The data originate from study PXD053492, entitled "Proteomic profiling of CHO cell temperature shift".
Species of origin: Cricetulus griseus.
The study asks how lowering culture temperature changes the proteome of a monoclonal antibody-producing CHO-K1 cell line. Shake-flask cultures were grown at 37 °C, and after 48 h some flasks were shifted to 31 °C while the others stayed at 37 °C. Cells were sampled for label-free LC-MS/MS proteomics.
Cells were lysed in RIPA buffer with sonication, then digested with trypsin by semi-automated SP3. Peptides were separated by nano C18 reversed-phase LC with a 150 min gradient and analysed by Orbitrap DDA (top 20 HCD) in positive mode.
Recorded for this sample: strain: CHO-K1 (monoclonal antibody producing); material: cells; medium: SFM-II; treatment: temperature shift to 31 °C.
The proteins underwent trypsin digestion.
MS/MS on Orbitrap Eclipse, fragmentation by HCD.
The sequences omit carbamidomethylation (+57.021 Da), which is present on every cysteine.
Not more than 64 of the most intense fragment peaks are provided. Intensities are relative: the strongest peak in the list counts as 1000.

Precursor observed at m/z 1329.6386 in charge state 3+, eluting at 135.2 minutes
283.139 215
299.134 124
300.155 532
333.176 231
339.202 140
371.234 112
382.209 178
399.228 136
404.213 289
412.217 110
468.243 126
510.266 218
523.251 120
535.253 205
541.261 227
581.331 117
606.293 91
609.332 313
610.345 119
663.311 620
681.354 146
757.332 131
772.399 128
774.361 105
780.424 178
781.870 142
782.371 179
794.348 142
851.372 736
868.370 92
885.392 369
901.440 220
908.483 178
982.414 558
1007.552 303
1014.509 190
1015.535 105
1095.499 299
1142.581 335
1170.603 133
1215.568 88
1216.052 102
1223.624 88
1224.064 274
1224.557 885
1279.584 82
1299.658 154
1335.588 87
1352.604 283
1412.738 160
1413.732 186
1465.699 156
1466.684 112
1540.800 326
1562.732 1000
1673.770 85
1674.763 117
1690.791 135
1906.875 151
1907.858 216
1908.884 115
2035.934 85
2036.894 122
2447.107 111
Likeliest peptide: AIDVPGQVQVYELQPSNLESEQPLQEIMGMGAMAADK
P(correct): 0.99
Alternatives: none in contention
PTMs: none
Theoretical neutral mass: 3985.9111 Da
Backbone bonds with an ion: 23 of 36
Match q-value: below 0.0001
Observed mass: 3985.894 Da
Interpreted peaks:
| m/z | ion |
|---|---|
| 333.176 | y3 +ADK |
| 404.213 | y4 +A |
| 535.253 | y5 +M |
| 606.293 | y6 +A |
| 663.311 | y7 +G |
| 794.348 | y8 +M |
| 851.372 | y9 +G |
| 982.414 | y10 +M |
| 1095.499 | y11 +I |
| 1352.604 | y13 +QE |
| 1562.732 | y15 +PL |
| 781.870 | y15++ |
| 1690.791 | y16 +Q |
| 1906.875 | y18 +SE |
| 2447.107 | y23 |
| 1224.064 | y23++ |
| 300.155 | b3 +AID |
| 399.228 | b4 +V |
| 681.354 | b7 +PGQ |
| 780.424 | b8 +V |
| 908.483 | b9 +Q |
| 1007.552 | b10 +V |
| 1170.603 | b11 +Y |
| 1299.658 | b12 +E |
| 1412.738 | b13 +L |
| 1540.800 | b14 +Q |
| 1673.770 | y16-NH3 |
| 1279.584 | y24-NH3++ |
| 283.139 | int(PGQ) |
| 299.134 | int(PSN) |
| 339.202 | int(LQP) |
| 382.209 | int(VPGQ) |
| 412.217 | int(PSNL) |
| 468.243 | int(ELQP) |
| 510.266 | int(PGQVQ) |
| 541.261 | int(PSNLE) |
| 581.331 | int(PLQEI) |
| 609.332 | int(PGQVQV) |
| 782.371 | y15++ iso1 |
| 1413.732 | b13 iso1 |
| 1674.763 | y16-NH3 iso1 |